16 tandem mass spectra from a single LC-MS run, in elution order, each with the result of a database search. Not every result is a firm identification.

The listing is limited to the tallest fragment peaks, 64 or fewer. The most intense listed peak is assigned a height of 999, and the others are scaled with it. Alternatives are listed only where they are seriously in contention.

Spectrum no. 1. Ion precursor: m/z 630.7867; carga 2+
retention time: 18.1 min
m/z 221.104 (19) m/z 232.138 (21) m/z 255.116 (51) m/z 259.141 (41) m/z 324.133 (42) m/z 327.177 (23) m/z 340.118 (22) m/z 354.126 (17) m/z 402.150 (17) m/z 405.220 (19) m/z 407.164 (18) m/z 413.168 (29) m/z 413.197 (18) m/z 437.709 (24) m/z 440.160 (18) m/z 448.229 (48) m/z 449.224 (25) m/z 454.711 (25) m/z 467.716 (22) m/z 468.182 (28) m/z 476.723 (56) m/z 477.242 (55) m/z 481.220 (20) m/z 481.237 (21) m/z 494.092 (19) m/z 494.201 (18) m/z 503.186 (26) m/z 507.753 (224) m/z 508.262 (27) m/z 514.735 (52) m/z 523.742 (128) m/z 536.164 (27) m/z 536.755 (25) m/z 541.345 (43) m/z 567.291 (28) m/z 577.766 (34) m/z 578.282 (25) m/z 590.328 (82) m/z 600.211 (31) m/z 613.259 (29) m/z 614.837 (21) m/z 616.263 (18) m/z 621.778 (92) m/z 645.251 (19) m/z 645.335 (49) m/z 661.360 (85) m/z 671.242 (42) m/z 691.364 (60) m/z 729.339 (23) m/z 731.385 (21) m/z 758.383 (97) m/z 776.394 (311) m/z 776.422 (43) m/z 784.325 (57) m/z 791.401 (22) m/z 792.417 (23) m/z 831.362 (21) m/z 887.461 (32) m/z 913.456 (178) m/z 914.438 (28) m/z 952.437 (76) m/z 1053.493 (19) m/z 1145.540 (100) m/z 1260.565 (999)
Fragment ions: none made
Peptide: not identified

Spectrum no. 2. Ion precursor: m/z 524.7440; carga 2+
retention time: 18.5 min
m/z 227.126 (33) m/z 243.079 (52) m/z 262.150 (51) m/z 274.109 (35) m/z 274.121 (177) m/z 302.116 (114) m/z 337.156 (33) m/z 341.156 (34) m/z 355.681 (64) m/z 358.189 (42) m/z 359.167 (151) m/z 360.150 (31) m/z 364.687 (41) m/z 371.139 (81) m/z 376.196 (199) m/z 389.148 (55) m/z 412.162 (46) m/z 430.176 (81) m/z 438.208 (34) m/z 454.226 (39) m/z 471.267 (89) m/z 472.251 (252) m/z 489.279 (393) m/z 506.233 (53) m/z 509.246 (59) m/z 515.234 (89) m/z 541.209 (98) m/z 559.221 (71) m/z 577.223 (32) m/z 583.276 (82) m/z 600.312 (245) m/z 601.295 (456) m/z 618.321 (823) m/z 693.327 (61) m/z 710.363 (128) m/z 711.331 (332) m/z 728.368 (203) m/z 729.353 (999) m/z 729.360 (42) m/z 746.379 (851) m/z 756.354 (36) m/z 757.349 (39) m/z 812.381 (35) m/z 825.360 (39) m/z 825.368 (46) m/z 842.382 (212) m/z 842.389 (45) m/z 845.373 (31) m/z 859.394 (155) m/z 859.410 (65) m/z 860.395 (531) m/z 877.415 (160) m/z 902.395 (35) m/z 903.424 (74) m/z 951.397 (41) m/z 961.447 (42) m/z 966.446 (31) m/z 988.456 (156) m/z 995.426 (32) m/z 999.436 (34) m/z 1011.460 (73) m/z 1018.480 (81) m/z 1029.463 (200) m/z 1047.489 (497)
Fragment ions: none made
Peptide: no confident match

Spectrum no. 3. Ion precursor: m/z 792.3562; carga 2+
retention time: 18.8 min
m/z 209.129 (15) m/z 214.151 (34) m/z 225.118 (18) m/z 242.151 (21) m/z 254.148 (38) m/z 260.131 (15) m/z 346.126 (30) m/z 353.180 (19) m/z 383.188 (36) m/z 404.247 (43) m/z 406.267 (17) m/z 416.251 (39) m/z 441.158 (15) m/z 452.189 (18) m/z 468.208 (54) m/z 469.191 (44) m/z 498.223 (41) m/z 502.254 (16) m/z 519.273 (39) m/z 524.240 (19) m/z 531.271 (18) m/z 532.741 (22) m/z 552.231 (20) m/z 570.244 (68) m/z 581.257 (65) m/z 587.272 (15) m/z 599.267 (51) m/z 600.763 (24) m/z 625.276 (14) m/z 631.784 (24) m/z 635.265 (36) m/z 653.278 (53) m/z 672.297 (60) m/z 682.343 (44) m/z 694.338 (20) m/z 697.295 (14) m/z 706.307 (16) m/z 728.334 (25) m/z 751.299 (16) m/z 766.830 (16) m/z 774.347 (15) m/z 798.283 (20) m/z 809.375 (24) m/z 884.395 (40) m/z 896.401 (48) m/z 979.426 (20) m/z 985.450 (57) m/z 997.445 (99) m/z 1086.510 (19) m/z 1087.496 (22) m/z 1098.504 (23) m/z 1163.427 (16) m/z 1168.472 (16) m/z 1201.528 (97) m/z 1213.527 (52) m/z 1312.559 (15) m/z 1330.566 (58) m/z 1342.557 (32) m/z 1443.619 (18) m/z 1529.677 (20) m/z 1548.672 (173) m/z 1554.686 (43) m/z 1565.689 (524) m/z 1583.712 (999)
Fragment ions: none made
Peptide: unassigned

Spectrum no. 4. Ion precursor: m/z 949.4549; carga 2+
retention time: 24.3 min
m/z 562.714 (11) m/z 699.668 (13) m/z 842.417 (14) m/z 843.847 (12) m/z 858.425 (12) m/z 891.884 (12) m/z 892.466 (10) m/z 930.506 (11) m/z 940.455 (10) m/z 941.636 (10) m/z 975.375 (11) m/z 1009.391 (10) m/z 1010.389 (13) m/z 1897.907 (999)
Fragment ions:
  842.417 y14++
  940.455 prec-H2O++
  1897.907 prec
Peptide: DVVQRYPNTEYATDAR
Chance of being right: 60%

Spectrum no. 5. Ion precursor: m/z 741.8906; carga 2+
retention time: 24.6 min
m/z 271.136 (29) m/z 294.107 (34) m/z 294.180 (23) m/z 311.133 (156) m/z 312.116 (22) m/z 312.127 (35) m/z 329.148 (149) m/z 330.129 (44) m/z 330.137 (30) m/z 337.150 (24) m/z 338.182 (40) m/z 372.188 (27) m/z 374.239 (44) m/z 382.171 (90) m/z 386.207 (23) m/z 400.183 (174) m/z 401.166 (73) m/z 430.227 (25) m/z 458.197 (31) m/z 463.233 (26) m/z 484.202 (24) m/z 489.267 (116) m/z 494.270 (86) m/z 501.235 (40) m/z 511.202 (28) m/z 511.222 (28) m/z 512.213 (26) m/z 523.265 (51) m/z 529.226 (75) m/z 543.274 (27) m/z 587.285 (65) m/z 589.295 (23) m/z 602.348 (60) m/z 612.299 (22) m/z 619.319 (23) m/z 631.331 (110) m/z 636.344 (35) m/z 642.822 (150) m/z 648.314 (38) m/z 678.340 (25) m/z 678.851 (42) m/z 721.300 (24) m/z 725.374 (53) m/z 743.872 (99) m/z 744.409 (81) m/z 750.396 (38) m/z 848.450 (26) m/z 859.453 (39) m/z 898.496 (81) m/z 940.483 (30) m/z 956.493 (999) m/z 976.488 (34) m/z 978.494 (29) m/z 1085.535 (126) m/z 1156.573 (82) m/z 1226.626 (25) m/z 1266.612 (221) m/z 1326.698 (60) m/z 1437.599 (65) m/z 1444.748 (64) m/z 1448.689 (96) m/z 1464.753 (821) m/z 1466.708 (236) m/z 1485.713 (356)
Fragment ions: none made
Peptide: no peptide assigned
Some peaks fit a peptide that may have been co-isolated: EAQAEPDLHGVYR (2+), giving b3 329.148, y2 338.182, b4 400.183, y4 494.270, b5 529.226, y5 631.331, y8 956.493, y9 1085.535, y10 1156.573

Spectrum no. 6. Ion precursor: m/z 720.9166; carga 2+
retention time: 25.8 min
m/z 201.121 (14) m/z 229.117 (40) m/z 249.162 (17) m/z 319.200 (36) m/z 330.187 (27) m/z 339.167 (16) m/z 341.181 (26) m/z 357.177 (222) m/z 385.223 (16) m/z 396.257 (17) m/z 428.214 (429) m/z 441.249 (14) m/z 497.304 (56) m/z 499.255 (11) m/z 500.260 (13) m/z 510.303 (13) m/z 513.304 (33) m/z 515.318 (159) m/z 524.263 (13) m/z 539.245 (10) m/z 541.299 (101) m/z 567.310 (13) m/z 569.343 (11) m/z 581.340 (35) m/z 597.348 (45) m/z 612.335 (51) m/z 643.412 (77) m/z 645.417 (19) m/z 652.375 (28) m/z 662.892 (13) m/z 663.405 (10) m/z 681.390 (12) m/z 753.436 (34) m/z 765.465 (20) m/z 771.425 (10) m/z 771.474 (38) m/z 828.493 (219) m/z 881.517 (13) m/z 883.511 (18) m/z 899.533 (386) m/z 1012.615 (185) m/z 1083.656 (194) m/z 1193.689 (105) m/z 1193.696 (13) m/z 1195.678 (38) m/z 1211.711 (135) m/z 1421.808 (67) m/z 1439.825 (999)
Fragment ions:
  319.200 y3
  515.318 y5
  643.412 y6
  771.474 y7
  828.493 y8
  899.533 y9
  1012.615 y10
  1083.656 y11
  1211.711 y12
  229.117 b2
  357.177 b3
  428.214 b4
  541.299 b5
  612.335 b6
  497.304 y5-H2O
  881.517 y9-H2O
  1193.696 y12-H2O
  597.348 y12-H2O++
  339.167 b3-H2O
  201.121 a2
  513.304 a5
  1439.825 prec
  385.223 int. AGQK
  396.257 int. KPVA
Peptide: DLQAIAGQKPVATK as its M+1 isotope
Chance of being right: 90%
Molecular formula: C63H110N18O20 | Stretches of unproven order: D1-L2, P10-V11, A12-K14

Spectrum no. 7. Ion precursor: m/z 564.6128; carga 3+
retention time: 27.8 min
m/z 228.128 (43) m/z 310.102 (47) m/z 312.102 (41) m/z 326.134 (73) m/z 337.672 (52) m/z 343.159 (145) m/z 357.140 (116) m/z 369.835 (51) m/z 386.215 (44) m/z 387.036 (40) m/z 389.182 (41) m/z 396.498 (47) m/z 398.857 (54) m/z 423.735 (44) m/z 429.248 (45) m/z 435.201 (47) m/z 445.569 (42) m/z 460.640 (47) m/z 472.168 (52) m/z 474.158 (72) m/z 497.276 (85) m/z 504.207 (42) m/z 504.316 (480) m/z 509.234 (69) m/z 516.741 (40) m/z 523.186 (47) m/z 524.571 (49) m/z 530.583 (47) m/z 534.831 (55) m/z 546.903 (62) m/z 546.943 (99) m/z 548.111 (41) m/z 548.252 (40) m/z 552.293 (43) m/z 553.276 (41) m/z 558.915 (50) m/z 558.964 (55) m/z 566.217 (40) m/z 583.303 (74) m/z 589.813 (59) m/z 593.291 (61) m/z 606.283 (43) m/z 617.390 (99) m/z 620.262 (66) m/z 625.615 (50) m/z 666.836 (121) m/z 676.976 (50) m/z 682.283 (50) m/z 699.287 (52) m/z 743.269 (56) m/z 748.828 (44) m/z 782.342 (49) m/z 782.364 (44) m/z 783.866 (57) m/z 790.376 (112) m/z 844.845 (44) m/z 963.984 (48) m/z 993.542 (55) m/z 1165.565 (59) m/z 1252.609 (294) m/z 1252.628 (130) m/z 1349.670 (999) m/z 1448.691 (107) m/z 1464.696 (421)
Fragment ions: none made
Peptide: not identified

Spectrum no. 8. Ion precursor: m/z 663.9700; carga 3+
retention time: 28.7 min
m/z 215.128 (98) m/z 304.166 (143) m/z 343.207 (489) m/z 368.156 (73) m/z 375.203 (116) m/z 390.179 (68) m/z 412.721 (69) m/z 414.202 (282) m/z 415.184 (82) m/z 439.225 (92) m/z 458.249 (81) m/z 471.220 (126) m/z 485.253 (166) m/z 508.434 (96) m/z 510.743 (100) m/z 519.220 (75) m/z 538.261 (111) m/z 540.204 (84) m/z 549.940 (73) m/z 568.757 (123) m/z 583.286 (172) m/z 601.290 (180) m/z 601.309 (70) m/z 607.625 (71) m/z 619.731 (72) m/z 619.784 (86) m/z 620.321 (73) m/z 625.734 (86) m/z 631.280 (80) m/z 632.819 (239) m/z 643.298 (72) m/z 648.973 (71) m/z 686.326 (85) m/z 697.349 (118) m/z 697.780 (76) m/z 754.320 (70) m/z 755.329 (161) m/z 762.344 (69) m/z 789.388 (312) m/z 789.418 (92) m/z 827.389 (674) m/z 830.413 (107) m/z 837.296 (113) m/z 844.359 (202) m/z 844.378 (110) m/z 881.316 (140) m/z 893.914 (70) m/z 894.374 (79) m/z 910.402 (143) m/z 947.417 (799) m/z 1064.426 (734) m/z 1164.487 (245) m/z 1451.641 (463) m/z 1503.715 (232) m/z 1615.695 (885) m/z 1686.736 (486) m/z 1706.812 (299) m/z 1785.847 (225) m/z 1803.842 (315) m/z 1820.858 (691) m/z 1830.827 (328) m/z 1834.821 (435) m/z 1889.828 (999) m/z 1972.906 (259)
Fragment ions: none made
Peptide: none found

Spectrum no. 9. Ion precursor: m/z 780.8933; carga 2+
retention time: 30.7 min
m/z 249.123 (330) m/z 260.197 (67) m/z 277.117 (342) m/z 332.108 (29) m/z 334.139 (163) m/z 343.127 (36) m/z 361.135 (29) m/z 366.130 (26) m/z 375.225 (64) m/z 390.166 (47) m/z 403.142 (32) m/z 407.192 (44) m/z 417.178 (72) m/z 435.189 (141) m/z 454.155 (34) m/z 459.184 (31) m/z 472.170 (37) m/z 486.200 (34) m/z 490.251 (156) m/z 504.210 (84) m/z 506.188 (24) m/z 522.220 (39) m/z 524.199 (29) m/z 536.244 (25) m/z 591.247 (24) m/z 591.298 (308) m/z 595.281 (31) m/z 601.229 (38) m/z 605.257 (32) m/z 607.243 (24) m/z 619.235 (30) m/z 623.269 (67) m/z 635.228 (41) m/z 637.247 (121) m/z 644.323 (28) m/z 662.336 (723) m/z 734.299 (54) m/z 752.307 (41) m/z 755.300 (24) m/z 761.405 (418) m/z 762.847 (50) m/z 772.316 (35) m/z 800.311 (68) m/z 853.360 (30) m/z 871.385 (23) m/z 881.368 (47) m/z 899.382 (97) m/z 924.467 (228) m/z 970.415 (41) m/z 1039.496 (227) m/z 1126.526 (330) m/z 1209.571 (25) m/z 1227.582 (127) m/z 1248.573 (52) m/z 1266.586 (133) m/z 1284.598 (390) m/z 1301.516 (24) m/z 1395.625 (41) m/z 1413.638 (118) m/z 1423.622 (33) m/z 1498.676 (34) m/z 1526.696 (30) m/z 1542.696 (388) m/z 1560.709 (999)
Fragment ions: none made
Peptide: none found
Some peaks fit a peptide that may have been co-isolated: FEGTSDYVATDDLK (2+), giving y2 260.197, b2 277.117, b3 334.139, y3 375.225, b4 435.189, y4 490.251, b5 522.220, y5 591.298, b6 637.247, y6 662.336, y7 761.405, b7 800.311, b8 899.382, y8 924.467, b9 970.415, y9 1039.496, y10 1126.526, y11 1227.582, y12 1284.598, b12 1301.516, y13 1413.638

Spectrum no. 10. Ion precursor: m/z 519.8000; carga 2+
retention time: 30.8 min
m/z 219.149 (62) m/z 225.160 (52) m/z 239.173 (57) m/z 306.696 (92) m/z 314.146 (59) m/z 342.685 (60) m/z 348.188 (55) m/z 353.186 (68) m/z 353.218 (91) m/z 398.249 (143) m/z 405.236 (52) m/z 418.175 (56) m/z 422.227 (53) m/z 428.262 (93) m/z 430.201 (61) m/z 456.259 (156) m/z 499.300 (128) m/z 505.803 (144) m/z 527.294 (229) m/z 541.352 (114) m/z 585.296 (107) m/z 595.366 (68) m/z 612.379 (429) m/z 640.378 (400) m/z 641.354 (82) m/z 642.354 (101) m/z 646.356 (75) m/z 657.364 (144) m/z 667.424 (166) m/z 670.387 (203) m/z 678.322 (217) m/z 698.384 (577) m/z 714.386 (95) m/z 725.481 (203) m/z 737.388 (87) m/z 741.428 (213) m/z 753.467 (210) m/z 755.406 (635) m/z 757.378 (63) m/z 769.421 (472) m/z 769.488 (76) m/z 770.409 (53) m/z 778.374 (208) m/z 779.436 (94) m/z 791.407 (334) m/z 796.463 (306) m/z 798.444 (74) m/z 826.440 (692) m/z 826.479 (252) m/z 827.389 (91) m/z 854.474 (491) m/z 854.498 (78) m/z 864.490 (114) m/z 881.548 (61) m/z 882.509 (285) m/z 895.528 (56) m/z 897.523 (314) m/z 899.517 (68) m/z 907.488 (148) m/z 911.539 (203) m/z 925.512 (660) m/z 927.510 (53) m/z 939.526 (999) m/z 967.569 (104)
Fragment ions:
  640.378 y5
  755.406 y6
  854.474 y7
  925.512 y8
  585.296 b5
Peptide: LAVDWPIPK
Chance of being right: 85%
Molecular formula: C51H79N11O12 | Stretches of unproven order: P6-K9

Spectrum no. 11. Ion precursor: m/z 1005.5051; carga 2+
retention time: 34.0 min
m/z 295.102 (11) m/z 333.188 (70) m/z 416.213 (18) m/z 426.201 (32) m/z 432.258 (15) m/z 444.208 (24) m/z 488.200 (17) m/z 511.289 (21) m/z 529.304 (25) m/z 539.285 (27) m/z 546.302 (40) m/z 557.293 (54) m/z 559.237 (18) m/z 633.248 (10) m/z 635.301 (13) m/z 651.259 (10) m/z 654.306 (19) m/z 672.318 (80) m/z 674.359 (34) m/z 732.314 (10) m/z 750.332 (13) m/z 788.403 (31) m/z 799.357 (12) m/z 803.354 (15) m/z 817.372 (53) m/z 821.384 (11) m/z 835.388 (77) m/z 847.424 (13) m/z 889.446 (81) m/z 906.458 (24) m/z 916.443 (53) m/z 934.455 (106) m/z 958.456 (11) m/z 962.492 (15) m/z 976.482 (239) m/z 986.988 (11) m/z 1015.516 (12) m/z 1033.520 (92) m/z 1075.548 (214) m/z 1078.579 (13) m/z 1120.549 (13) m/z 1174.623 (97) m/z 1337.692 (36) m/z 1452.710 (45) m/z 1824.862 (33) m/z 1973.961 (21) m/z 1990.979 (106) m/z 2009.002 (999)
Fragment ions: none made
Peptide: unidentified
Some peaks fit a peptide that may have been co-isolated: LANGSIDYVVSTNQNVASR (2+), giving y3 333.188, y4 432.258, y5 546.302, y6 674.359, y7 788.403, y8 889.446, y9 976.482, y10 1075.548, y11 1174.623, y13 1452.710

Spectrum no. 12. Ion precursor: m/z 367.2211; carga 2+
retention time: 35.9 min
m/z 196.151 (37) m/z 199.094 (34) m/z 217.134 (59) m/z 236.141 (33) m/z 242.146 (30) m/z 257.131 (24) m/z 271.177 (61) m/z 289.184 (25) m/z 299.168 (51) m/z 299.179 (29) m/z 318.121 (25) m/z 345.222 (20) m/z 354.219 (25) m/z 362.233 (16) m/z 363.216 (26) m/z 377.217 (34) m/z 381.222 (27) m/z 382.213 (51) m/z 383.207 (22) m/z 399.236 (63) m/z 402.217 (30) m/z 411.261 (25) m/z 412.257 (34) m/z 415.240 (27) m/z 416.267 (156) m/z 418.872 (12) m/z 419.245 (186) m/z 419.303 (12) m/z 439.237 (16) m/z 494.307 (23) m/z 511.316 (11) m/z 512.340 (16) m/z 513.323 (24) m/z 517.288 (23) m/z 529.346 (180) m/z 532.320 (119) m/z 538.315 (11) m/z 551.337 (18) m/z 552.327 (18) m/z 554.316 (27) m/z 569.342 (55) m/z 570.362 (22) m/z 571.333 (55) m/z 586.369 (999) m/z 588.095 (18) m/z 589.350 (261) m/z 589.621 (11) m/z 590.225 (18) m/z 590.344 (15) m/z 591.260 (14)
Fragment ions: none made
Peptide: unknown

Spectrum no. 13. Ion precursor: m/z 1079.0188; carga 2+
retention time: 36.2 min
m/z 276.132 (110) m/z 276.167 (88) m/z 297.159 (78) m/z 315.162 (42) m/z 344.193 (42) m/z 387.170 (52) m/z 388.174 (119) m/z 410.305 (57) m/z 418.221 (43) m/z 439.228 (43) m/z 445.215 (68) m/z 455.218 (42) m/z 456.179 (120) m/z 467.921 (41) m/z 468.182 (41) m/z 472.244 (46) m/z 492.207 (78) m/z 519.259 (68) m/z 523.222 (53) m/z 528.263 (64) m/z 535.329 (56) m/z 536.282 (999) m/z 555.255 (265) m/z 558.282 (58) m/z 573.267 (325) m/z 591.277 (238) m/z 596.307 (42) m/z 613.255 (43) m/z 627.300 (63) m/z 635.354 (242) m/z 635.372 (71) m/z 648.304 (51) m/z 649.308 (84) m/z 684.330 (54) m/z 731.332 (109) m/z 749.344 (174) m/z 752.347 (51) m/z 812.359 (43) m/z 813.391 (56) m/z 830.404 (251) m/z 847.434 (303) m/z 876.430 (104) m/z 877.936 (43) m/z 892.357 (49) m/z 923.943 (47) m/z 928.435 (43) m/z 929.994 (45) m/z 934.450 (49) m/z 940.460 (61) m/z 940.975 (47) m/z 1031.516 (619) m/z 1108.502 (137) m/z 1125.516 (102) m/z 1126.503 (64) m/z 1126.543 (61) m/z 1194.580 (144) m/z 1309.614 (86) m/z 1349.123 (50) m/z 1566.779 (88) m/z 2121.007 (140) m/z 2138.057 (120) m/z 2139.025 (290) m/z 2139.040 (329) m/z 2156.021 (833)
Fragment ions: none made
Peptide: no reliable match
Some peaks fit a peptide that may have been co-isolated: EFQSVGTVNYPSPDVPYTR (2+), giving y2 276.167, y3 439.228, b4 492.207, y4 536.282, b5 591.277, y5 635.354, b6 648.304, b7 749.344, y7 847.434, y9 1031.516, b10 1125.516, y10 1194.580, b12 1309.614

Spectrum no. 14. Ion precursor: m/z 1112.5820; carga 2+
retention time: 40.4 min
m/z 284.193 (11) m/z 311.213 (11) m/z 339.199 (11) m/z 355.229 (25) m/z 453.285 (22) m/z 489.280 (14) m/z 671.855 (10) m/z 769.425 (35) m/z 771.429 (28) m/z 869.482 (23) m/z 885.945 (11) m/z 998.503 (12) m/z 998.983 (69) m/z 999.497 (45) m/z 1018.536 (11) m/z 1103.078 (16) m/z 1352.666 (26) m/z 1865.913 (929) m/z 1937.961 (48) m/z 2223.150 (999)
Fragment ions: none made
Peptide: no confident match

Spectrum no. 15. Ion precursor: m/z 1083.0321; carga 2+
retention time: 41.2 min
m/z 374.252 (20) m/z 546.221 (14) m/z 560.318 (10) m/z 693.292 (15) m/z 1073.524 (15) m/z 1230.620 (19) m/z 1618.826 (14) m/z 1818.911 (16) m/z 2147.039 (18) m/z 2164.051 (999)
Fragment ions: none made
Peptide: unidentified
Some peaks fit a peptide that may have been co-isolated: MVDAEFAGIWQQVEADKAR (2+), giving y3 374.252, b5 546.221, y5 560.318, b6 693.292, y10 1230.620, y14 1618.826, y16 1818.911

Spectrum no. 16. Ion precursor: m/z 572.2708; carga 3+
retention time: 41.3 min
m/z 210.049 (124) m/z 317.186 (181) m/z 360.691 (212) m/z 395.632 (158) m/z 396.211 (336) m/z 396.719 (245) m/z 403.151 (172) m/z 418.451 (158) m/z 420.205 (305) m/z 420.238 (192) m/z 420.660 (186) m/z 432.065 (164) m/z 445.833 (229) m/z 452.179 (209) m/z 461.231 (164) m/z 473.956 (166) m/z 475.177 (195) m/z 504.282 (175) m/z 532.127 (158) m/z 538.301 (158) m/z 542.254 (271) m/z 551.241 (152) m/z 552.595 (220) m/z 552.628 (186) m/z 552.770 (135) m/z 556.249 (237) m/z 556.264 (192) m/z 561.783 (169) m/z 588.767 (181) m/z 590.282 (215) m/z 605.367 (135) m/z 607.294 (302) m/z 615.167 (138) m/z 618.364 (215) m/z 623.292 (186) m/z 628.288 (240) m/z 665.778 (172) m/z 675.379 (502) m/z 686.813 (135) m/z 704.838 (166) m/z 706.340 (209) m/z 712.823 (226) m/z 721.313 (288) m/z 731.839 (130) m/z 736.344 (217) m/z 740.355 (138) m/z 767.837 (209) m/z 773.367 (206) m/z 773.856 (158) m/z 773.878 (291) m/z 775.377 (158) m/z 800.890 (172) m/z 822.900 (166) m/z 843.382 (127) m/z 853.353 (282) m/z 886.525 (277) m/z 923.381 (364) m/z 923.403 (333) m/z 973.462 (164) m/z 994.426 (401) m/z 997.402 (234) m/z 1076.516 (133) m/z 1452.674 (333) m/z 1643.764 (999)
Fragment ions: none made
Peptide: unknown
Some peaks fit a peptide that may have been co-isolated: APGFPHLAAMDWMNR (3+), giving y3 420.205, b6 607.294, y5 721.313, y7 923.381, y8 994.426

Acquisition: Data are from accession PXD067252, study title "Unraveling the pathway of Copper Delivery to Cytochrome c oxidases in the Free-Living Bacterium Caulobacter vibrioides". Source organism: Caulobacter vibrioides NA1000. The study examines how Caulobacter vibrioides delivers copper to its aa3-type and cbb3-type cytochrome c oxidases, including the roles of the FixI ATPase, the PccA chaperone, CtaG and the outer membrane receptor TccA. Label-free proteomics compared whole-cell proteomes of wild type and Cu-trafficking or oxidase mutants, and of cells grown aerobically or microaerobically in PYE medium. The sample: strain: NA1000; material: whole cells. Proteins were proteolysed with trypsin. Data were collected on timsTOF Pro.